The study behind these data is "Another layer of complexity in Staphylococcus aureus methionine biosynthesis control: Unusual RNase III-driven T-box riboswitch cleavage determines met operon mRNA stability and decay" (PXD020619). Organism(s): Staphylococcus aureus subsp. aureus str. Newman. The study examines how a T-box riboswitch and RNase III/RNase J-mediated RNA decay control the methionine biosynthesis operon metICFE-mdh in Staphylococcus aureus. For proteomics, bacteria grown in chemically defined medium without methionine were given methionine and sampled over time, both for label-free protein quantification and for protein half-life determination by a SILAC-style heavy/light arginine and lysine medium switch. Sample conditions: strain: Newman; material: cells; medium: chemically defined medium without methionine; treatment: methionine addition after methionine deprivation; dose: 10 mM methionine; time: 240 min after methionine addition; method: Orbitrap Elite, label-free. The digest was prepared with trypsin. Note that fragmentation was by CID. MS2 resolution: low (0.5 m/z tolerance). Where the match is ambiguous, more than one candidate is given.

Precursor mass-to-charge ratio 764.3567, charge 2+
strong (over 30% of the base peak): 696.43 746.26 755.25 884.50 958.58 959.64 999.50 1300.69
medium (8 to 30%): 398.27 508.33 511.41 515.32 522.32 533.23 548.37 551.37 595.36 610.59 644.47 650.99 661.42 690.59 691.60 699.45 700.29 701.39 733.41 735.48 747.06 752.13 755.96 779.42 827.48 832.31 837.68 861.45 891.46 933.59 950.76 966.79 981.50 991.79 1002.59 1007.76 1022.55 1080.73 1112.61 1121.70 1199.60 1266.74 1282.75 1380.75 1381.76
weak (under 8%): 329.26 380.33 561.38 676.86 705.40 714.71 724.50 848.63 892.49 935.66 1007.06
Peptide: [Carbamidomethyl]-AVTSIDGMTSDFAR, 80%; or none of these, 20%
Measured neutral mass: 1526.699 Da
Annotation:
329.26 → b3
398.27 → b4-H2O
508.33 → y4
511.41 → b5-H2O
595.36 → y5
644.47 → b6
650.99 → y12(2+)
696.43 → y6
701.39 → b7
755.25 → precursor-H2O(2+)
827.48 → y7
884.50 → y8
933.59 → b9
981.50 → y9-H2O
999.50 → y9
1002.59 → b10-H2O
1112.61 → y10
1199.60 → y11
1282.75 → b12 or y12-H2O
1300.69 → y12